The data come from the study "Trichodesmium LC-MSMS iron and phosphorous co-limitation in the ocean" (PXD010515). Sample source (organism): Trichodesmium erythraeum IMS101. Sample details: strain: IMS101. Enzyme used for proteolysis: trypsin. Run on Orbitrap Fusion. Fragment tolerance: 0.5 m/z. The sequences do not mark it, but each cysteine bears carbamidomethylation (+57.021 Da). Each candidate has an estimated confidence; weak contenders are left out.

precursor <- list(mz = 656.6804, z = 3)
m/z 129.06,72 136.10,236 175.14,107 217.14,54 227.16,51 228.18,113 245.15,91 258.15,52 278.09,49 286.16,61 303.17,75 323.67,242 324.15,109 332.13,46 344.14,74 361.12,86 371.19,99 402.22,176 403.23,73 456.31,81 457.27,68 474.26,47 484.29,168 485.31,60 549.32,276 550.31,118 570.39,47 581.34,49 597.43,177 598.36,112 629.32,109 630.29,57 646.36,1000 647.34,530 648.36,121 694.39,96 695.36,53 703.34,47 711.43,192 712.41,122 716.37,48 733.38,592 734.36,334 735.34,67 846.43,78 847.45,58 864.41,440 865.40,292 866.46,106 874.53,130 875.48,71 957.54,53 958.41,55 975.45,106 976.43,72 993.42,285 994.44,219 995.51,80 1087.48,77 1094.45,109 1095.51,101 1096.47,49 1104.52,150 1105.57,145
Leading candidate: KELIINYTEMSPFVQR
P(correct): 99%
Modified residues: none
Chemical formula: C89H142N22O26S
Calculated mass: 1967.0186 Da
Explained intensity: 74%
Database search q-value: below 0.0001
From protein: Phycobilisome linker polypeptide (Tery_0999, Q117E7)
Residues: 248-263
Species: Trichodesmium erythraeum
Measured neutral mass: 1967.019 Da
Peak assignments:
136.10 imm(Y)
175.14 y1
258.15 b2
286.16 y2-NH3
303.17 y2
323.67 y5²⁺
371.19 b3
402.22 y3
456.31 a4
484.29 b4
485.31 b4+i
549.32 y4
550.31 y4+i
597.43 b5
629.32 y10²⁺ or y5-NH3
646.36 y5
647.34 y5+i
694.39 b6-NH3
695.36 b6-NH3+i
711.43 b6
716.37 y6-NH3
733.38 y6
734.36 y6+i
864.41 y7
865.40 y7+i
874.53 b7
875.48 b7+i
957.54 b8-H2O
975.45 b8 or y8-H2O
993.42 y8
994.44 y8+i
1094.45 y9
1104.52 b9